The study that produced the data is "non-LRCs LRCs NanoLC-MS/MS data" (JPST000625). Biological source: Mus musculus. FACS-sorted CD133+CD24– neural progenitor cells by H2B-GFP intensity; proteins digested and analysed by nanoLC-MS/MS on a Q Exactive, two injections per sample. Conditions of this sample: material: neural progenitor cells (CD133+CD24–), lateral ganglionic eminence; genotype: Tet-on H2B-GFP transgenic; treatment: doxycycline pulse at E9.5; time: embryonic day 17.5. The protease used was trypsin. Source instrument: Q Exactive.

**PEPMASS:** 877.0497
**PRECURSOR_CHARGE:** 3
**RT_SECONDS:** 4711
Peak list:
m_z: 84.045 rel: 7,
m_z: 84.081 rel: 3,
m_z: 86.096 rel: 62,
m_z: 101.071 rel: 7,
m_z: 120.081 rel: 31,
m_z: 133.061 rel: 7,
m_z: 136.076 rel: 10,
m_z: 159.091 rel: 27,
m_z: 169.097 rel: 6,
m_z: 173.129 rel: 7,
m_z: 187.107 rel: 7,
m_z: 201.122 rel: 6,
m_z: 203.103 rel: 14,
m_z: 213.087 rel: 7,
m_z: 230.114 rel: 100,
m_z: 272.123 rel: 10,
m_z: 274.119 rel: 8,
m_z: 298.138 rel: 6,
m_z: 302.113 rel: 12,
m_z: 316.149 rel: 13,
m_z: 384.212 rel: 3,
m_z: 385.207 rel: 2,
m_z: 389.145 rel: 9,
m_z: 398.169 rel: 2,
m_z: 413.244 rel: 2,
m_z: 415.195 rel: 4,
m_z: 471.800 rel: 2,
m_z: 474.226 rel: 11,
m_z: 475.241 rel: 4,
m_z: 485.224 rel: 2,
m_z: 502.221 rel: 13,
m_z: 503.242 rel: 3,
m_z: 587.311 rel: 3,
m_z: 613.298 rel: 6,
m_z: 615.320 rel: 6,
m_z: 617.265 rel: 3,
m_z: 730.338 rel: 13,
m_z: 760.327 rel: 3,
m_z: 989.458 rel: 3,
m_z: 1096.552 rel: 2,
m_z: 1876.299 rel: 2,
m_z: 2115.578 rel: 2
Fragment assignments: Imm-Q-NH3 = 84.05 | Imm-L/I = 86.10 | Imm-Q = 101.07 | Imm-F = 120.08 | Imm-Y = 136.08 | int SI-CO = 173.13 | int SI = 201.12 | b2-NH3 = 213.09 | b2 = 230.11 | y9++ = 617.27 | b7 = 760.33
Peptide call: TQSPM[+15.9949]QASSIFSDYYDLGYHM[+15.9949]R (toss-up)